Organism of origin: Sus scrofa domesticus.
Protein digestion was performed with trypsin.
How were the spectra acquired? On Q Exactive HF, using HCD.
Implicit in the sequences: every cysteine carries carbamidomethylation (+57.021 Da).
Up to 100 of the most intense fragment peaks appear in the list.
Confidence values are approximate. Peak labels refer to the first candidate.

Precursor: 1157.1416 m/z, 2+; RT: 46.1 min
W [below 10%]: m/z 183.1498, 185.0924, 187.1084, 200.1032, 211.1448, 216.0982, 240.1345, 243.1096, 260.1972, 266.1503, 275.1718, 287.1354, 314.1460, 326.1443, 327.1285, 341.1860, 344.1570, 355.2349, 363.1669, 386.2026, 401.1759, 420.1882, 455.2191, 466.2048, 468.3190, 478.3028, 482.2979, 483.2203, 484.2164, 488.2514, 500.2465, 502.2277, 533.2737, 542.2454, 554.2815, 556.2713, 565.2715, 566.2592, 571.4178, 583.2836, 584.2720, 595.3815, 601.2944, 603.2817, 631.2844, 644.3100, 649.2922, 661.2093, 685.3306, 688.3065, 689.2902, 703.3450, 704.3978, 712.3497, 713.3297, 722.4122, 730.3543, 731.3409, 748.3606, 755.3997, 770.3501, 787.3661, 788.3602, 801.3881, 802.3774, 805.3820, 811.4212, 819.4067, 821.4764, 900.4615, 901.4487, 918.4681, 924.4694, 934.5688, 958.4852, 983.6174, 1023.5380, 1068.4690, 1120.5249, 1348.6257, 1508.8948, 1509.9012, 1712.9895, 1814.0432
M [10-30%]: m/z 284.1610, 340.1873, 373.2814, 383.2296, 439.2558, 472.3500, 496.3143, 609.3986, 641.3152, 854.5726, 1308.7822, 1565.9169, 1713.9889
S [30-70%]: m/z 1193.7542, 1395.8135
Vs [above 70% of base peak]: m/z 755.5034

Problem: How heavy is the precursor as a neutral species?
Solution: First m/z − 1.00728, then × 2: 2312.269 Da.

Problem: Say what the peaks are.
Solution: 260.1972: y2 | 373.2814: y3 | 472.3500: y4 | 571.4178: y5 | 755.5034: y7 | 854.5726: y8 | 983.6174: y9 | 1193.7542: y11 | 1308.7822: y12 | 1395.8135: y13 | 1508.8948: y14 | 1565.9169: y15 | 1712.9895: y16 | 1814.0432: y17 | 187.1084: b2 | 386.2026: b4 | 500.2465: b5 | 601.2944: b6 | 748.3606: b7 | 805.3820: b8 | 918.4681: b9 | 1120.5249: b11 | 240.1345: b3-H2O | 483.2203: b5-NH3 | 583.2836: b6-H2O | 584.2720: b6-NH3 | 730.3543: b7-H2O | 731.3409: b7-NH3 | 788.3602: b8-NH3 | 900.4615: b9-H2O | 901.4487: b9-NH3 | 183.1498: int PL-CO | 185.0924: int PS | 200.1032: int AQ | 211.1448: int PL | 216.0982: int NT | 243.1096: int QN | 266.1503: int VPS-H2O | 284.1610: int VPS | 287.1354: int SAQ | 314.1460: int AQN | 326.1443: int QNT-H2O | 340.1873: int PLE | 344.1570: int QNT | 363.1669: int NTF | 383.2296: int VPSV | 401.1759: int SAQN | 420.1882: int NTFG | 439.2558: int PLEV | 496.3143: int PSVVI | 609.3986: int PSVVII | 1509.9012: y14 M+1 | 1713.9889: y16 M+1

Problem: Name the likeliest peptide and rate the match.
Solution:
  VSAQNTFGISDPLEVPSVVIIK (prob. 0.99)

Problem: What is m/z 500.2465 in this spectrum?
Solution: The ion observed at m/z 500.2465 is b5. It represents the first 5 residues (VSAQN), charge 1+.